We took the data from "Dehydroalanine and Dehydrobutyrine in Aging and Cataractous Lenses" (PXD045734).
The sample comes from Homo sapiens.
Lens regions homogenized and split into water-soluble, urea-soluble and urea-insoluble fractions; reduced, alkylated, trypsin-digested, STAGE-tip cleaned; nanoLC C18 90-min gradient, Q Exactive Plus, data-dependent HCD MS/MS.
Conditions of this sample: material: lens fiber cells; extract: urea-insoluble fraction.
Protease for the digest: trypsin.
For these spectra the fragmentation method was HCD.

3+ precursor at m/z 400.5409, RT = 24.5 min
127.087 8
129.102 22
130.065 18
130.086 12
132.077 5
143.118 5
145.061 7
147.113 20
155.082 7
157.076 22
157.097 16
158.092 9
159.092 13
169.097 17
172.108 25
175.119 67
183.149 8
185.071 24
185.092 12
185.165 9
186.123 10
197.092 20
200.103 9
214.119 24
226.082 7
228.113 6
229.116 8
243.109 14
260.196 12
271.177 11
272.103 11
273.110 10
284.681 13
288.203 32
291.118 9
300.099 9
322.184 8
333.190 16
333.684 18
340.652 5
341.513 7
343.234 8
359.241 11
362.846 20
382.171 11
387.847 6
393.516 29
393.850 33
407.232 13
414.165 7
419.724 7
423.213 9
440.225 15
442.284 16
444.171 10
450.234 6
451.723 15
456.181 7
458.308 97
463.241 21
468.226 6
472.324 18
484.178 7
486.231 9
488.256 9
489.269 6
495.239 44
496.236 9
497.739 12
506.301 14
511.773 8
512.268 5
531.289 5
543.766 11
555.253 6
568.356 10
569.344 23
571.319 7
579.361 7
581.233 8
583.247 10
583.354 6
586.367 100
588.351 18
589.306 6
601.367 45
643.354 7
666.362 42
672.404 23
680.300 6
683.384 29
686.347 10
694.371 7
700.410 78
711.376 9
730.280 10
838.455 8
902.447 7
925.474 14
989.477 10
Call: LPSGSDHVM[Oxidation]LK
P(correct): 90%
PTMs: oxidation on M9; Monoisotopic mass: 1198.6016 Da; Precursor mass error: -0.6 ppm; Explained intensity: 19%; Backbone bonds with an ion: 9 of 10; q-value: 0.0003; Protein: Neural cell adhesion molecule 1 (NCAM1, P13591); Position in protein: 662-672; Precursor neutral mass: 1198.601 Da
Ions assigned: 129.102 y1-H2O+; 130.086 y1-NH3+; 147.113 y1+; 183.149 a2+; 260.196 y2+; 322.184 y5++; 343.234 y3-CH4SO+; 362.846 y10+++; 407.232 y3+; 419.724 y8-CH4SO++; 423.213 y7++; 451.723 y8++; 463.241 y9-CH4SO++; 486.231 y9-H2O++; 489.269 y4-NH3+; 495.239 y9++; 506.301 y4+; 543.766 y10++; 579.361 y5-CH4SO+; 643.354 y5+; 902.447 y8+; 925.474 y9-CH4SO+; 989.477 y9+